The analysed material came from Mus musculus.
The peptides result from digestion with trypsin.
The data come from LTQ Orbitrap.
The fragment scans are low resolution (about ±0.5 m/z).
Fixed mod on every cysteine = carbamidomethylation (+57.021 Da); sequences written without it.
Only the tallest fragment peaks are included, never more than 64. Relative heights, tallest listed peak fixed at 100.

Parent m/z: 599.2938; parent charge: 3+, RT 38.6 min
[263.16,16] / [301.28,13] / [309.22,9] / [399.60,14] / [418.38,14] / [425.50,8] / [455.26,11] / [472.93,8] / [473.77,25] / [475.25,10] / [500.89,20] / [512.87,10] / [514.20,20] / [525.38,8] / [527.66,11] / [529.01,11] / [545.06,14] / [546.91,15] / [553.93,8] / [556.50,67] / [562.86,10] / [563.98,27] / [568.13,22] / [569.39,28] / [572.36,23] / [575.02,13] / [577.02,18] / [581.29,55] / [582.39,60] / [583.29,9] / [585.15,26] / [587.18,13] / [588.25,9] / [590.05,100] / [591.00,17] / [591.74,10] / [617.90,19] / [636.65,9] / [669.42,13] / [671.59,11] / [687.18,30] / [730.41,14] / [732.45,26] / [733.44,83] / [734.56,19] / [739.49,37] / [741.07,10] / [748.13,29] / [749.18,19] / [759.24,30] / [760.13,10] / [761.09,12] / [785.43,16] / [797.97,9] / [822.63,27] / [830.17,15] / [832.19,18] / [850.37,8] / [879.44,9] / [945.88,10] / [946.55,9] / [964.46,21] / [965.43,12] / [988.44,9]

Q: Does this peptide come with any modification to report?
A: Yes. Mods: a heavy SILAC label on K15.

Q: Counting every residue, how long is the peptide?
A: Peptide length = 15 residues.

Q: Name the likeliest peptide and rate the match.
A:
- HYEGLSYNVDSLHQK(+6) (prob. 99%)

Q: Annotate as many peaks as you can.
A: 590.05 b_10 2+, 733.44 y_6, 739.49 y_13-H2O 2+, 687.18 b_6, 473.77 y_8 2+ or b_8-H2O 2+, 964.46 b_8, 514.20 y_4-NH3, 734.56 y_6 isotope, 832.19 y_7 or b_7-H2O, 965.43 b_8 isotope, 850.37 b_7, 425.50 b_7 2+, 553.93 y_14 3+

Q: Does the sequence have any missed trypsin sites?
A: Count: 0.

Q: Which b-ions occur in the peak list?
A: b6, b7, b8 and b10.